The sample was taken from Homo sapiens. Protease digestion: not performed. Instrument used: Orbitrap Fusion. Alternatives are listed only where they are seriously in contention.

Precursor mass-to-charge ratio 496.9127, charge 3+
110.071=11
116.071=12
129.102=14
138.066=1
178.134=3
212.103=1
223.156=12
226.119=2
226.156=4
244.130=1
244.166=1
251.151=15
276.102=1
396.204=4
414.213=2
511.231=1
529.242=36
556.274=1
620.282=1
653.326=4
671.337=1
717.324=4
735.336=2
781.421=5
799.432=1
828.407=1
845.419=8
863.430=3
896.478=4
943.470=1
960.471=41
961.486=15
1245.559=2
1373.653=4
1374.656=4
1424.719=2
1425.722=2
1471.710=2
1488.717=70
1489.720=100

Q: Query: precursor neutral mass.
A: Neutral mass = 3 × (m/z − 1.00728) = 1487.716 Da.

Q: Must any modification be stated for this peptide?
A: Yes. Modification(s): oxidation on M7.

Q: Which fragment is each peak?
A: 116.071 is y1 +P, 244.166 is y2 +K, 735.336 is y6, 863.430 is y7 +K, 251.151 is b2 +HL, 414.213 is b3 +Y, 529.242 is b4 +D, 1245.559 is b10, 1373.653 is b11 +K, 226.156 is y2-H2O, 671.337 is y6-CH4SO, 717.324 is y6-H2O, 799.432 is y7-CH4SO, 845.419 is y7-H2O, 396.204 is b3-H2O, 511.231 is b4-H2O, 223.156 is a2, 1488.717 is prec, 110.071 is H immonium, 1374.656 is b11 13C, 1489.720 is prec 13C

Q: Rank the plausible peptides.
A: HLYDPKM[+15.9949]QTDKP
Confidence: 99%
Could also be: nothing close

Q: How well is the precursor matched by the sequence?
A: That is an error of +5.6 ppm, since the calculated m/z is 496.9099.

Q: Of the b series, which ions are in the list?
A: b2, b3, b4, b10 and b11.